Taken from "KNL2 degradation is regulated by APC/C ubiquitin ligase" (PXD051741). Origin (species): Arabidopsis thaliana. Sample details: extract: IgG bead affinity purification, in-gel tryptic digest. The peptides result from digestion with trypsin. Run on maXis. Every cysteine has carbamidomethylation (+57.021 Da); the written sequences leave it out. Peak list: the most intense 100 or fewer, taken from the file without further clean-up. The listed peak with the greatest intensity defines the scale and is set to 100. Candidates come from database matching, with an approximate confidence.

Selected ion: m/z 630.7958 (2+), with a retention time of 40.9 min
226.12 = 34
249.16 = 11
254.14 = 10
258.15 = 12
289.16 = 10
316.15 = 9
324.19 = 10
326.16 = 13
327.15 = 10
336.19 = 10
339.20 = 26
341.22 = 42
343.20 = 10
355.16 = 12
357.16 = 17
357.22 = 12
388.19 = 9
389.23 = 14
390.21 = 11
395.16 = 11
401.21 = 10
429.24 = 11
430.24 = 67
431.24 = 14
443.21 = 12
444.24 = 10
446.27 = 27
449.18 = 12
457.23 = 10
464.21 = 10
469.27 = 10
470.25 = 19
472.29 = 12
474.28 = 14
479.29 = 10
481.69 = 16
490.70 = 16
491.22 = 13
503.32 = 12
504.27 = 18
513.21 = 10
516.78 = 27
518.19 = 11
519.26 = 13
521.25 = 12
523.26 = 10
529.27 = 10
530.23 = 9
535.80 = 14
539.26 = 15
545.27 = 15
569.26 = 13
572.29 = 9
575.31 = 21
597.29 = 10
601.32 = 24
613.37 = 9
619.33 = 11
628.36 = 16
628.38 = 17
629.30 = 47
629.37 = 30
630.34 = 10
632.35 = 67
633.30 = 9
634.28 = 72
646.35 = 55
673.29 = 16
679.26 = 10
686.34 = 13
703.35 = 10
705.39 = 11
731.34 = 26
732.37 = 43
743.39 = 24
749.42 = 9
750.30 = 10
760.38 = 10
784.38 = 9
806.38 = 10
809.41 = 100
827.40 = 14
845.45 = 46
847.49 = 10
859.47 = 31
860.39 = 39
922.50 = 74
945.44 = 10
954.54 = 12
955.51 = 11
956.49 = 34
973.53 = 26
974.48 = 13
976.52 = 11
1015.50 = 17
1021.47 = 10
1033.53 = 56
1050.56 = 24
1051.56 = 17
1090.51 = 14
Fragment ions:
ion	m/z
y4	430.24
y5	545.27
y6	731.34
y7	860.39
Ranked matches: {"ATDIEWDPTGR": "probable, 90%"}
PTMs: none
Monoisotopic mass: 1259.5782 Da
Mass error: -0.9 ppm
Share of listed intensity explained: 7%
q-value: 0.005
Precursor neutral mass: 1259.577 Da